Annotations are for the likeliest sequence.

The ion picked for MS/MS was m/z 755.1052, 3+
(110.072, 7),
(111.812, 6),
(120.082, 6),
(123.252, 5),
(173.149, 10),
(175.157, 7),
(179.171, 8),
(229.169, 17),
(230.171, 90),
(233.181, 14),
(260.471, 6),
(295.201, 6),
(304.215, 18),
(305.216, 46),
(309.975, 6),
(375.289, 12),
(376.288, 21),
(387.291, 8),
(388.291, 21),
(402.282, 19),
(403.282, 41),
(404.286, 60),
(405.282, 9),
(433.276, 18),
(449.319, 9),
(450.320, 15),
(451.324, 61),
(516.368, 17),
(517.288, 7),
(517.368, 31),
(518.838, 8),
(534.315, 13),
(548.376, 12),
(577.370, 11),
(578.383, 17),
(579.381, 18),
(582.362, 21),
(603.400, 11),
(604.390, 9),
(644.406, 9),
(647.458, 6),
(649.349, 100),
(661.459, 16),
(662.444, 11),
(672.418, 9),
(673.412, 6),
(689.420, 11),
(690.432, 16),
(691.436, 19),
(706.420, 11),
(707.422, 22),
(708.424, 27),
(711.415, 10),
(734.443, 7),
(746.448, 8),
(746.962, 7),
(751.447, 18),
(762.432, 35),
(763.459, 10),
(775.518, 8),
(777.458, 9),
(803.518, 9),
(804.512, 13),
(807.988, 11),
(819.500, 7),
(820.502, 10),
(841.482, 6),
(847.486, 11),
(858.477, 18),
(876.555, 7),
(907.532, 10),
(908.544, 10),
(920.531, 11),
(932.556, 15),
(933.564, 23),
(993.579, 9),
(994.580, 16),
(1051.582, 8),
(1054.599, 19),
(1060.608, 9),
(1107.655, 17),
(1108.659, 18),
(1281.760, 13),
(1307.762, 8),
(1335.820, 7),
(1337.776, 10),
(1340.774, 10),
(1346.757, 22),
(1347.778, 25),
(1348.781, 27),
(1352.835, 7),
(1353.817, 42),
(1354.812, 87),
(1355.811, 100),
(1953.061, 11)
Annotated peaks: 649.35 (b3) | 451.32 (y1) | 305.22 (cleaved tag) | 762.43 (b4) | 582.36 (y2) | 433.28 (b1) | 858.48 (y4) | 751.45 (y7 2+) | 534.32 (b2) | 807.99 (y8 2+) | 711.42 (y3) | 405.28 (a1) | 734.44 (a4) | 517.29 (b2-NH3) | 120.08 (immonium F) | 841.48 (b9 2+)
Leading candidate: [+304.2071]-QTDIPNK[+304.2071]FEMK[+304.2071] (confident, 99%)
Chemical formula: C83[13C]21H170N18[15N]6O28S | Calculated mass: 2262.2864 Da | Matched intensity: 22% | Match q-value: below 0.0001 | Protein match: E3 ubiquitin-protein ligase NEDD4 (Nedd4, P46935) | Position in protein: 523-533 | Observed mass: 2262.294 Da | Order not shown by the fragments: P5-K7

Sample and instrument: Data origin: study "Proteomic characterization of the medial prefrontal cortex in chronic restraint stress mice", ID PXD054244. This one is from Mus musculus. Conditions of this sample: material: medial prefrontal cortex. Digest: trypsin. MS used: Orbitrap Fusion Lumos.